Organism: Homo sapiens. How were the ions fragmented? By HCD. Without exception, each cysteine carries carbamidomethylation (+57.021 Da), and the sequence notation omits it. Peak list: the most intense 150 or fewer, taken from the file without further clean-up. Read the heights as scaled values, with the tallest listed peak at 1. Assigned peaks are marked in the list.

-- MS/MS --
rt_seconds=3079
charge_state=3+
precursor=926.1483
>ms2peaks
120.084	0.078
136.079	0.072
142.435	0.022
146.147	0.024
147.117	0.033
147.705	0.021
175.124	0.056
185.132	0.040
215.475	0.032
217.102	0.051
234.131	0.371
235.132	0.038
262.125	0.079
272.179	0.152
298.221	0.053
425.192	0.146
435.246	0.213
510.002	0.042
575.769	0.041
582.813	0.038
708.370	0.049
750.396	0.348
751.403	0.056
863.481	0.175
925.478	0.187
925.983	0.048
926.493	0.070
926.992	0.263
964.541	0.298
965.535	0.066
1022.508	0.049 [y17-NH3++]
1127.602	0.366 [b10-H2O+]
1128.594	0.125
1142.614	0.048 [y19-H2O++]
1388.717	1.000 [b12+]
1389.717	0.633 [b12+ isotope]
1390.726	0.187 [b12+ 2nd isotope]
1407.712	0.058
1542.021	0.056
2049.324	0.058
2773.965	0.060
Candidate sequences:
  LVM[Oxidation]DIKMQIGSRNFYTLSIDYPR, probability 25%
  LVMDIKM[Oxidation]QIGSRNFYTLSIDYPR, probability 20%
  something else, probability 55%
Neutral mass: 2775.423 Da